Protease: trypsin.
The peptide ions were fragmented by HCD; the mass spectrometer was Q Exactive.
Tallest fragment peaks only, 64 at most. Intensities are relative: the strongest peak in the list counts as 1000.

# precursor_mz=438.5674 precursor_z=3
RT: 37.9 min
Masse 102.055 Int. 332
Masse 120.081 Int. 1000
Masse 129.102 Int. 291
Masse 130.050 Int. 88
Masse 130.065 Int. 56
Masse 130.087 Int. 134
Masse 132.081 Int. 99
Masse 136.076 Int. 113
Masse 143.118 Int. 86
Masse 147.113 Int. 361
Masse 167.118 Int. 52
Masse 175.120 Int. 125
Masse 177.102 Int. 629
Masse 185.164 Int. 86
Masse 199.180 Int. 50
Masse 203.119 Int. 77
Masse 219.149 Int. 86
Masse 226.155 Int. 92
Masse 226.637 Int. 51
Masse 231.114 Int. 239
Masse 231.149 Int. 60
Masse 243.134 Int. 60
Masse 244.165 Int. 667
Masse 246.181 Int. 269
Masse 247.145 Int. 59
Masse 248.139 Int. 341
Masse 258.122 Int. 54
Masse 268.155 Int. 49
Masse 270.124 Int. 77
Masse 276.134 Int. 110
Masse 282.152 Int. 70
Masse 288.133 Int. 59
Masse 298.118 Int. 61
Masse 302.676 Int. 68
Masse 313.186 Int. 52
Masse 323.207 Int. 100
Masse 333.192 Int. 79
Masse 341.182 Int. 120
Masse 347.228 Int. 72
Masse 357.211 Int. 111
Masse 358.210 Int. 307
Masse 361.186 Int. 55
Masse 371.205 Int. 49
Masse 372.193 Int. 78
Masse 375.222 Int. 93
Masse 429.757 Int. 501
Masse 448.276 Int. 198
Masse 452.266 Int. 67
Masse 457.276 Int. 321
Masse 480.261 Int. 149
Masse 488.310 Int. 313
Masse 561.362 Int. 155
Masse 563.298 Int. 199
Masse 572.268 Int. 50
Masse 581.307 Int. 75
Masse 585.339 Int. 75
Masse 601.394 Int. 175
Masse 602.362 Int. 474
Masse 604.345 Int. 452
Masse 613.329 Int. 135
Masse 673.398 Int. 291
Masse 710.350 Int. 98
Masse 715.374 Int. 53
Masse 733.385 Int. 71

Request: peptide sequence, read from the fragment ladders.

Given a precursor m/z of 438.5674 and a charge of 3+, the neutral mass equals 1312.680 Da.

y ladder (C-terminus first), start = water + proton (19.018):
y1 147.113: +128.095 = K
y2 244.165: +97.052 = P
y3 358.210: +114.045 = N
y4 457.276: +99.066 = V
y5 604.345: +147.069 = F
y6 733.385: +129.040 = E
How far from the last y ion to MH+? 580.30 = a gap that this step does not resolve

Stepping through the b ions from the N-terminus, beginning from a proton (1.007):
b 333.192: +332.185 = a gap that this step does not resolve
b 480.261: +147.069 = F
b 581.307: +101.046 = T
b 710.350: +129.043 = E

Putting the steps together: [332.185 Da]FTEFVNPK. This is not a full sequence.

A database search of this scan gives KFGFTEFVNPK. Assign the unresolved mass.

332.185 Da is KFG, whose residues add up to 332.185.
Its calculated mass is 1312.682 Da, and the precursor gives 1312.680.

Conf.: 0.99
Annotation:
  102.055 E immonium
  120.081 F immonium
  129.102 y(1)-H2O
  130.087 y(1)-NH3
  147.113 y(1)
  226.155 y(2)-H2O
  244.165 y(2)
  282.152 b(5)-H2O²⁺
  302.676 y(5)²⁺
  333.192 b(3)
  341.182 y(3)-NH3
  358.210 y(3)
  361.186 int FVN
  452.266 a(4)
  457.276 y(4)
  480.261 b(4)
  563.298 b(5)-H2O
  581.307 b(5)
  604.345 y(5)
  710.350 b(6)
  715.374 y(6)-H2O
  733.385 y(6)